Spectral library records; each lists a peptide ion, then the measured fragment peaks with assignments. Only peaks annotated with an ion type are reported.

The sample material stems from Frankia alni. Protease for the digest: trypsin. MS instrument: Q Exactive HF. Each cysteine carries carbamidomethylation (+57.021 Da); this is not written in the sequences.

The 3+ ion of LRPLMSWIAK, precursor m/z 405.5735
480.329;100 "b4",
86.097;80 "imm(L/I)",
104.053;67 "imm(M)",
218.150;51 "y2",
604.345;42 "y5",
274.118;40 "int. SW",
147.113;36 "y1",
129.102;35 "y1-H2O",
159.091;35 "imm(W)",
331.233;35 "y3",
452.334;32 "a4",
253.167;26 "b2-NH3",
84.081;26 "imm(K-NH3)",
270.191;24 "b2",
246.123;23 "int. SW-CO",
130.086;23 "y1-NH3",
611.368;22 "b5",
583.377;13 "a5",
175.118;9 "b3-H2O(2+)",
517.312;9 "y4",
387.201;8 "int. SWI",
250.645;7 "y4-NH3(2+)",
698.400;6 "b6",
211.145;6 "int. PL",
200.140;5 "y2-H2O",
201.123;5 "y2-NH3",
183.150;4 "int. PL-CO"
Probability: 99%

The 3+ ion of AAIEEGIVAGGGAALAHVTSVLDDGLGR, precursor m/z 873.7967
968.517;100 "b11",
918.982;98 "y20(2+)",
883.463;79 "y19(2+)",
1032.532;64 "y10",
1053.572;57 "y23(2+)",
402.245;51 "y4",
1268.660;46 "y12",
1339.698;41 "y13",
1131.601;36 "y11",
571.271;36 "b6",
517.273;32 "y5",
1118.093;31 "y24(2+)",
256.165;25 "b3",
243.133;21 "int. IE",
684.357;21 "b7",
1025.063;19 "y22(2+)",
1182.625;18 "y25(2+)",
854.956;17 "y18(2+)",
229.118;17 "int. LD",
931.490;16 "y9",
745.386;16 "y7",
656.364;15 "a7",
1452.796;15 "y14",
385.212;15 "b4",
201.123;14 "int. VT",
670.348;12 "y13(2+)",
783.423;11 "b8",
1109.586;11 "b24(2+)",
328.188;11 "int. VLD",
826.446;10 "y17(2+)",
372.178;10 "int. IEE",
429.199;10 "int. IEEG",
543.277;10 "a6",
341.218;9 "int. GIVA",
259.092;9 "int. EE",
1523.830;9 "y15",
632.303;9 "y6",
486.257;9 "a5",
316.114;9 "int. EEG",
401.167;9 "int. LDDG",
553.266;9 "b6-H2O",
185.165;8 "int. IV-CO",
666.352;8 "b7-H2O",
762.408;8 "y15(2+)",
514.255;8 "b5",
215.140;8 "int. IE-CO",
500.241;8 "y5-NH3",
854.454;7 "b9",
1173.614;7 "y25-H2O(2+)",
185.129;7 "int. AI",
313.186;7 "int. GAAL",
1765.914;7 "y19",
213.160;7 "int. IV",
844.462;7 "y8",
228.134;7 "int. VAG",
634.839;6 "y12(2+)",
300.156;4 "int. EGI"
Probability: 99%

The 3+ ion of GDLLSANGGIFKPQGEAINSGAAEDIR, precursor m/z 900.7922
1527.743;100 "y15",
1151.580;94 "y23(2+)",
286.140;91 "b3",
288.203;88 "y2",
932.443;83 "y9",
1072.540;44 "y21(2+)",
764.373;38 "y15(2+)",
818.400;35 "y8",
731.368;34 "y7",
1108.059;33 "y22(2+)",
828.420;31 "b17(2+)",
1045.527;30 "b11",
276.171;27 "int. FK",
1015.517;27 "y20(2+)",
1116.567;22 "y11",
1143.064;20 "y23-NH3(2+)",
1302.628;20 "y13",
399.225;15 "b4",
603.313;14 "y5",
987.013;13 "y19(2+)",
1099.548;12 "y11-NH3",
258.145;12 "a3",
483.219;12 "int. PQGEA",
1208.125;11 "y24(2+)",
1064.033;11 "y21-NH3(2+)",
674.349;10 "y6",
371.231;10 "a4",
412.182;10 "int. PQGE",
228.134;10 "int. IN",
915.425;9 "y9-NH3",
1655.825;9 "b17",
342.175;9 "int. NGGI",
958.497;9 "y18(2+)",
768.354;9 "b9-NH3",
403.229;8 "y3",
486.256;8 "b5",
881.438;8 "b10-NH3",
226.118;8 "int. PQ",
596.304;7 "int. PQGEAI",
1510.721;7 "y15-NH3",
539.282;7 "b6-H2O",
1028.506;7 "b11-NH3",
557.288;7 "b6",
1142.560;6 "y23-H2O(2+)",
985.509;6 "b20(2+)",
532.273;6 "y4",
199.181;6 "int. LL-CO",
468.244;6 "b5-H2O",
201.123;6 "int. LS",
229.093;6 "int. NGG",
880.443;6 "b10-H2O",
375.202;6 "int. GGIF",
1802.889;5 "y17",
1199.612;5 "y24-NH3(2+)",
654.312;5 "b7-NH3",
227.176;4 "int. LL",
755.859;3 "y15-NH3(2+)",
711.340;3 "b8-NH3",
893.434;3 "y17-NH3(2+)",
800.399;3 "y8-H2O",
458.261;3 "a5",
268.127;3 "b3-H2O",
914.438;3 "y9-H2O",
1006.997;3 "y20-NH3(2+)",
1027.516;3 "b11-H2O",
710.344;3 "b8-H2O"
Probability: 99%